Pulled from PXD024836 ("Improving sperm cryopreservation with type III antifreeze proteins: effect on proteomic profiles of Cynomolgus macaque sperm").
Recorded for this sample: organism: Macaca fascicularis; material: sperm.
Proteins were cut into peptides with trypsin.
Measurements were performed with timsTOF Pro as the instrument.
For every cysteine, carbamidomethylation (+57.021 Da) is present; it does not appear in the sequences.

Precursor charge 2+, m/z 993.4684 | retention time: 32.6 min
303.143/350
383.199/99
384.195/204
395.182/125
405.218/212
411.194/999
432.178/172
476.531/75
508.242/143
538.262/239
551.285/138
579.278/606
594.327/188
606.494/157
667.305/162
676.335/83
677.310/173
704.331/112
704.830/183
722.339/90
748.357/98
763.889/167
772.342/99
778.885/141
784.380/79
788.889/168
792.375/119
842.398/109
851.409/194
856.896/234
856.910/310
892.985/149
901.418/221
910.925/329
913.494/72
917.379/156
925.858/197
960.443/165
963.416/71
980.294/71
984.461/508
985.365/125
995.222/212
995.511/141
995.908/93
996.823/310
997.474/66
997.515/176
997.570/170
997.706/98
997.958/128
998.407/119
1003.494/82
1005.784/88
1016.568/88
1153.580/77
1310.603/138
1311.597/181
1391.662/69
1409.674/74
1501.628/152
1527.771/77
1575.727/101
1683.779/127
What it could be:
1. SSVHPAPPLHESMALEHF [0.90]
Mods: none | Precursor mass error: -12.2 ppm | Share of listed intensity explained: 45% | Cleavages seen: 9 of 17 | Residues whose order the peaks leave open: S1-V3, P8-H10, E11-L15
Labelled peaks:
ion	m/z
y2	303.143
a4	383.199
VHPA internal	405.218
b4	411.194
y3	432.178
b5	508.242
a6	551.285
b6	579.278
b7	676.335
y12²⁺	704.331
y12²⁺ iso1	704.830
b16²⁺	842.398
y15²⁺	856.910
b17²⁺	910.925
y8	963.416
prec-H2O²⁺	984.461
y11	1310.603
y11 iso1	1311.597
y14	1575.727
b16	1683.779